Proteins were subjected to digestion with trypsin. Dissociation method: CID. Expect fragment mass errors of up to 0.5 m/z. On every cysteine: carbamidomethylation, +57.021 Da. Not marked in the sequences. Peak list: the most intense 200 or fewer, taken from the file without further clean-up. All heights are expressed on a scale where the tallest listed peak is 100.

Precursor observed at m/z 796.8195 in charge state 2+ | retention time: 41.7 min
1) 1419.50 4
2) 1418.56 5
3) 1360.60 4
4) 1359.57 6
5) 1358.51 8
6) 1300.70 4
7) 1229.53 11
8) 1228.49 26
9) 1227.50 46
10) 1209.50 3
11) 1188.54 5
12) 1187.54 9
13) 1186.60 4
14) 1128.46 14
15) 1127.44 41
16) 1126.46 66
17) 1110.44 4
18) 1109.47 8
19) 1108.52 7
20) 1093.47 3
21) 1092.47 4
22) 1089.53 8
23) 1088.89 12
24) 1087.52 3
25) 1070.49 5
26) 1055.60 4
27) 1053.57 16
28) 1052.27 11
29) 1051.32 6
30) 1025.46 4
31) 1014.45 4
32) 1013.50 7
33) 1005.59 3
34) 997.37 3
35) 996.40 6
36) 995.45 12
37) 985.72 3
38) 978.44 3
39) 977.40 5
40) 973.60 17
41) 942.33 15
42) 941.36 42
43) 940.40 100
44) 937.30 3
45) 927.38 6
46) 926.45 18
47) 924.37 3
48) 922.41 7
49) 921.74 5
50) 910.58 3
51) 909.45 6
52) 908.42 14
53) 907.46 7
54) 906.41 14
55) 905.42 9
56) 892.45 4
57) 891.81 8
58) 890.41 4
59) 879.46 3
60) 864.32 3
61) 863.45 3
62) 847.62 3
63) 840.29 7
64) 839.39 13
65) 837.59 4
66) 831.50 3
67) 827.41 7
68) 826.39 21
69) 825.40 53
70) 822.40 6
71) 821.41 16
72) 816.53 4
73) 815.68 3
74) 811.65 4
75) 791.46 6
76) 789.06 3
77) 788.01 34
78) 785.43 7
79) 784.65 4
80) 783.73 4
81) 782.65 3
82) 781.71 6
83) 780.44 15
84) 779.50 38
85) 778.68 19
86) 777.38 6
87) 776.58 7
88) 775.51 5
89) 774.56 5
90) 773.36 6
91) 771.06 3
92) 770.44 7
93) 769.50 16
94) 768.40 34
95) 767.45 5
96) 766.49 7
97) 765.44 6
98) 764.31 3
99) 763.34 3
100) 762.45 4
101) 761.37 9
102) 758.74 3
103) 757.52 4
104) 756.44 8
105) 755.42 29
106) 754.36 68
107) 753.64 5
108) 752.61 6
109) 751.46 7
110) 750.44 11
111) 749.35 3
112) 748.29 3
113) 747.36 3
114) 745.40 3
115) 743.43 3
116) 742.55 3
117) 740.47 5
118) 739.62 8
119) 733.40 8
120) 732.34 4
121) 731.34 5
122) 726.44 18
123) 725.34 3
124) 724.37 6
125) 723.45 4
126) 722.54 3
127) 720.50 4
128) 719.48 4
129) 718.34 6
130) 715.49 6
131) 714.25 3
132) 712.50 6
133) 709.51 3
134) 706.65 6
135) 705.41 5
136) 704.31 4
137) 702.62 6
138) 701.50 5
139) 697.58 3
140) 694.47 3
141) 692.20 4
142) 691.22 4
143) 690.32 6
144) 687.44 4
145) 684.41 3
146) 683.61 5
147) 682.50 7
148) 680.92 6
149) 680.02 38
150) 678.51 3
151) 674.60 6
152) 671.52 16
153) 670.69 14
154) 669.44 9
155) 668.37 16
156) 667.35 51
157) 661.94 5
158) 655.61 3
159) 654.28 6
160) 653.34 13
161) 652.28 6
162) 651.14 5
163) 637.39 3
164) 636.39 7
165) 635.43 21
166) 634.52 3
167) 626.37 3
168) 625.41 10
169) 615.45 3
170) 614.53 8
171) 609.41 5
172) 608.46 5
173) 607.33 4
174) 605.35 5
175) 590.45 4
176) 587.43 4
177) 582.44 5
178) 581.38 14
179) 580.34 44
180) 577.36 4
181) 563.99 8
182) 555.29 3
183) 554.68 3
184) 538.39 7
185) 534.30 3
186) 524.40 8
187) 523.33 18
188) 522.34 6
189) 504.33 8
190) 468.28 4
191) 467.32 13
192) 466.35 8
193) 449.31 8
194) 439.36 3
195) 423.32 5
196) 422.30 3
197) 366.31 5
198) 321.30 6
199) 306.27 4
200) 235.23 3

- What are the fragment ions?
  306.27 (y2 +MR), 466.35 (y3 +C), 523.33 (y4 +G), 580.34 (y5 +G), 667.35 (y6 +S), 754.36 (y7 +S), 825.40 (y8 +A), 940.40 (y9 +D), 1126.46 (y10 +W), 563.99 (y10++), 1227.50 (y11 +T), 614.53 (y11++), 1358.51 (y12 +M), 680.02 (y12++), 235.23 (b2 +YA), 467.32 (b4 +MT), 653.34 (b5 +W), 768.40 (b6 +D), 839.39 (b7 +A), 926.45 (b8 +S), 1013.50 (b9 +S), 1070.49 (b10 +G), 1418.56 (b13 +GCM), 922.41 (y9-H2O), 1108.52 (y10-H2O), 1209.50 (y11-H2O), 750.44 (b6-H2O), 821.41 (b7-H2O), 908.42 (b8-H2O), 995.45 (b9-H2O), 625.41 (a5), 1109.47 (b11-H2O or y10-NH3), 788.01 (parent-H2O++), 468.28 (b4 13C), 524.40 (y4 13C), 581.38 (y5 13C), 654.28 (b5 13C), 668.37 (y6 13C), 755.42 (y7 13C), 769.50 (b6 13C), 822.40 (b7-H2O 13C), 826.39 (y8 13C), 840.29 (b7 13C), 909.45 (b8-H2O 13C), 927.38 (b8 13C), 941.36 (y9 13C), 996.40 (b9-H2O 13C), 1014.45 (b9 13C), 1228.49 (y11 13C), 1359.57 (y12 13C), 1419.50 (b13 13C)

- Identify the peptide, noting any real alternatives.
  YAMTWDASSGGCMR
Confidence: very high, 99%

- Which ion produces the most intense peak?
  The ion y9 accounts for m/z 940.40: the last 9 residues (DASSGGCMR), charge 1+.

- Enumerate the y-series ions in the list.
  y2, y3, y4, y5, y6, y7, y8, y9, y10, y11 and y12.

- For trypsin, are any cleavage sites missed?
  The peptide contains none.

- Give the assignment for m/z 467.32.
  The ion b4 gives the peak at m/z 467.32; it corresponds to the first 4 residues (YAMT), charge 1+.